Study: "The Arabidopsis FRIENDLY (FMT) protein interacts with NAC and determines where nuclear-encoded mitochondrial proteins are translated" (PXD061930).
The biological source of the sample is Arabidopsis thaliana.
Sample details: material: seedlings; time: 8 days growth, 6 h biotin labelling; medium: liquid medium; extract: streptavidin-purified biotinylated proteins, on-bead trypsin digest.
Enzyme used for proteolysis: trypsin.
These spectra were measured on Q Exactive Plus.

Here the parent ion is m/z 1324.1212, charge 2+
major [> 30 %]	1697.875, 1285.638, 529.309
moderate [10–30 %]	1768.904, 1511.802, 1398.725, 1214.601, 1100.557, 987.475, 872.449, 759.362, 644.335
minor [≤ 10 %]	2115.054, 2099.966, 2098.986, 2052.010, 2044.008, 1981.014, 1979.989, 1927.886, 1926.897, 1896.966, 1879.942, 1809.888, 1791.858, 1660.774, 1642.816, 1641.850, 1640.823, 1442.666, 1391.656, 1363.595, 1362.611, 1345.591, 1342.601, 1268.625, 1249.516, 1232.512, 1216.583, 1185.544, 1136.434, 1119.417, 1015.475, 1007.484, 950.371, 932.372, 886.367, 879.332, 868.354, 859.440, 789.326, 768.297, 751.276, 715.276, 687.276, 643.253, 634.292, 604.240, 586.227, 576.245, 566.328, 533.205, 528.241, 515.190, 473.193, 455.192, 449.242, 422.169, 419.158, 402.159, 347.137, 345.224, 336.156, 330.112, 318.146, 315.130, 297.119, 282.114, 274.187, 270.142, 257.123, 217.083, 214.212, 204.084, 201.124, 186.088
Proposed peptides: {"MSEGQAM[Oxidation]QAGELIANLDLDDPSAVR": "almost certain, 99%"}
Modifications: oxidation on M7; Formula: C108H179N31O42S2; Monoisotopic mass: 2646.2265 Da; Mass error: +0.5 ppm; Share of listed intensity explained: 78%; Bonds covered: 17 of 24; Observed mass: 2646.228 Da
Interpreted peaks: 529.309 y5, 1285.638 y12, 1697.875 y16, 1214.601 y11, 1398.725 y13, 987.475 y9, 644.335 y6, 1511.802 y14, 1768.904 y17, 872.449 y8, 1100.557 y10, 759.362 y7, 950.371 b9, 1896.966 y18, 1136.434 b11, 1249.516 b12, 604.240 b6, 586.227 b6-H2O, 2044.008 y19, 1362.611 b13, 347.137 int(QAM[Oxidation]), 751.276 b7, 515.190 b5-H2O, 1879.942 y18-NH3, 533.205 b5, 879.332 b8, 345.224 y3, 687.276 b7-CH4SO, 315.130 int(EGQ), 1268.625 y12-NH3, 1660.774 b16, 274.187 y2, 886.367 b9-CH4SO, 2115.054 y20, 1345.591 b13-NH3, 186.088 int(GQ), 257.123 int(GQA), 1119.417 b11-NH3, 217.083 int(SE), 330.112 b3-H2O, 576.245 a6, 402.159 int(SEGQ), 297.119 int(EGQ-H2O)